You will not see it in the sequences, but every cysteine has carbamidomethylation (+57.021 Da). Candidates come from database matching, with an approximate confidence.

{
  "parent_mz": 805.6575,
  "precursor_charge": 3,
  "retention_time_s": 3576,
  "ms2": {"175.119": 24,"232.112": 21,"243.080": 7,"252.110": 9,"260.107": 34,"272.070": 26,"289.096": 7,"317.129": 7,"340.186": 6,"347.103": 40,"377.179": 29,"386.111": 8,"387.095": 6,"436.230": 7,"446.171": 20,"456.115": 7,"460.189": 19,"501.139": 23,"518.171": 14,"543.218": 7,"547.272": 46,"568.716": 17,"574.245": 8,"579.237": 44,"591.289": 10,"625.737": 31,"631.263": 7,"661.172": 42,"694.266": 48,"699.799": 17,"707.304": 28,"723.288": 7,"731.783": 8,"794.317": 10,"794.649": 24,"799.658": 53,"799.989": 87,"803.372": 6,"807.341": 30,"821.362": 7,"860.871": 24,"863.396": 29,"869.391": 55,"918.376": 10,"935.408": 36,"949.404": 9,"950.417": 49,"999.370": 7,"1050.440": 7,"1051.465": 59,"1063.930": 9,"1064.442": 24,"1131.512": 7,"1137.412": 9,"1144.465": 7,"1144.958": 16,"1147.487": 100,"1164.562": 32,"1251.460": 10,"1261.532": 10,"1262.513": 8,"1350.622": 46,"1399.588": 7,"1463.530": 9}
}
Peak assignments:
y1	175.12
internal HN	252.11
b2-NH3	272.07
b2	289.10
internal PLE	340.19
y3	377.18
b3-H2O	386.11
b3-NH3	387.10
b4-NH3	501.14
b4	518.17
b9-H2O^2	568.72
y10^2	574.25
y5	579.24
internal PLEHN	591.29
b10-H2O^2	625.74
y11^2	631.26
b5-NH3	661.17
y6	694.27
y12^2	699.80
b12-H2O^2	731.78
parent-H2O^3	799.66
parent-NH3^3	799.99
y7	807.34
y15-NH3^2	860.87
y15^2	869.39
y8-NH3	918.38
y8	935.41
y16^2	949.40
b8-H2O	999.37
y9	1050.44
y18^2	1063.93
b9-NH3	1137.41
y10	1147.49
b10-NH3	1251.46
y11	1261.53
b12-NH3	1463.53
Hits:
* QCDNCPLEHNPDQLDSDSDR, probability 0.99
Modifications: only the fixed ones
Precursor error: +0.3 ppm
Intensity explained: 59%
Bonds covered: 13 of 19
Protein match: Thrombospondin-1 (THBS1, P07996)
Order not fixed by the main ion series: Q1-C2, D3-N4, P6-E8, S16-D17, S18-D19

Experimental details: This sample is of Homo sapiens origin. Exosomes secreted by four epithelial ovarian cancer cell lines (OVCAR3, OVCAR433, OVCAR5, SKOV3) were profiled by shotgun proteomics to achieve deep coverage. The exosome proteomes were compared with public exosome data and the NCI 60 cell line proteome; each cell line was sampled at different passages with duplicate injections. Exosomes isolated from cell line culture supernatants, efficiently solubilized and digested; LC-MS/MS on a Q Exactive. Experimental condition: strain: OVCAR433; material: exosomes from cell culture; health: epithelial ovarian cancer; method: Q Exactive LC-MS/MS. For these spectra the fragmentation method was HCD.